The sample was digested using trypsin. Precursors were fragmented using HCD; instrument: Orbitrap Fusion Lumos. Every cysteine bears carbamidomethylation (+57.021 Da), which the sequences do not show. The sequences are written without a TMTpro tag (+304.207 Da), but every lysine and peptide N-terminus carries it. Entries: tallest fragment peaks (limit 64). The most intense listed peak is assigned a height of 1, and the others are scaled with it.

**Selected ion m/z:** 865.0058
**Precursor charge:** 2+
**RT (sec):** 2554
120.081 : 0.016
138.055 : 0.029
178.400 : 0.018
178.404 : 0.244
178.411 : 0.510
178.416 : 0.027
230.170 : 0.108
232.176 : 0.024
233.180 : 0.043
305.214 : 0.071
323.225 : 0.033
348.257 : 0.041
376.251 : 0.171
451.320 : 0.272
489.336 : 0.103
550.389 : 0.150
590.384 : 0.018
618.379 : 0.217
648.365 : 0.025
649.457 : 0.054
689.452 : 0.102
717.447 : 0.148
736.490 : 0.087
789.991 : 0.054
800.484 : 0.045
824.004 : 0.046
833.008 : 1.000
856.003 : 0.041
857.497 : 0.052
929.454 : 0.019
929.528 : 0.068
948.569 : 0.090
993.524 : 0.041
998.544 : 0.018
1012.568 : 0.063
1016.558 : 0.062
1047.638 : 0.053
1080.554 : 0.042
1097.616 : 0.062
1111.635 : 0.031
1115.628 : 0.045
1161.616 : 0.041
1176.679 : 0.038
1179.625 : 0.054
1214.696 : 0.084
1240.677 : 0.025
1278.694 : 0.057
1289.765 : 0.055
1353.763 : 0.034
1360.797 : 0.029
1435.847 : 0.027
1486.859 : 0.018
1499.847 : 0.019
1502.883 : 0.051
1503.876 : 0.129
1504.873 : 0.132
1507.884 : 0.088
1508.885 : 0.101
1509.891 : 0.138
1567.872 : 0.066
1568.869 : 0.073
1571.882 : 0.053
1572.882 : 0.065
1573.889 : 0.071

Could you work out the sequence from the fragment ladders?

With a charge of 2+, the precursor at m/z 865.0058 amounts to 1727.997 Da as a neutral molecule.

y series from the C-terminal end, starting value H2O + H+ (19.018):
y1 451.320: +432.302 = K(+304.21)
y2 550.389: +99.069 = V
y3 649.457: +99.068 = V
y4 736.490: +87.033 = S
y6 1012.568: +276.078 = a gap that fits E + M(+15.99) (order open)
y7 1111.635: +99.067 = V
y8 1240.677: +129.042 = E
y9 1353.763: +113.086 = L/I
From the end of the y ladder to the whole peptide (MH+): 375.24 = A with the terminal +304.21

b fragments, read from the N-terminus, starting with one proton (1.007):
b1 376.251: +375.244 = A with the terminal +304.21
b2 489.336: +113.085 = L/I
b3 618.379: +129.043 = E
b4 717.447: +99.068 = V
b6 993.524: +276.077 = a gap that fits E + M(+15.99) (order open)
b7 1080.554: +87.030 = S
b8 1179.625: +99.071 = V
b9 1278.694: +99.069 = V
Gap between the last b ion and the whole peptide (MH+, less water): 432.30 = K(+304.21)

Result: ALEV<gap 276.077>SVVK, incomplete where a mass is shown. L stands for leucine or isoleucine, which have the same mass.

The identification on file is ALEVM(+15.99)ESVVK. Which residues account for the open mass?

276.077 Da is M(+15.99)E, whose residues add up to 276.078.
Calculated mass 1727.999 Da; observed 1727.997 Da.

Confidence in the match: 99%
What each peak is: prec-CH4SO^2+ 833.008 | y1 451.320 | b3 618.379 | b1 376.251 | y2 550.389 | b4 717.447 | b2 489.336 | a4 689.452 | y6-CH4SO 948.569 | y4 736.490 | b9-CH4SO 1214.696 | cleaved tag 305.214 | b6-CH4SO 929.528 | y6 1012.568 | b7-CH4SO 1016.558 | b9 1278.694 | y9-CH4SO 1289.765 | b8 1179.625 | y3 649.457 | y7-CH4SO 1047.638 | b5-CH4SO 800.484 | b8-CH4SO 1115.628 | b7 1080.554 | b6 993.524 | prec-H2O^2+ 856.003 | a1 348.257 | b8-H2O 1161.616 | y8-CH4SO 1176.679 | y9 1353.763 | y7 1111.635 | y8 1240.677 | a3 590.384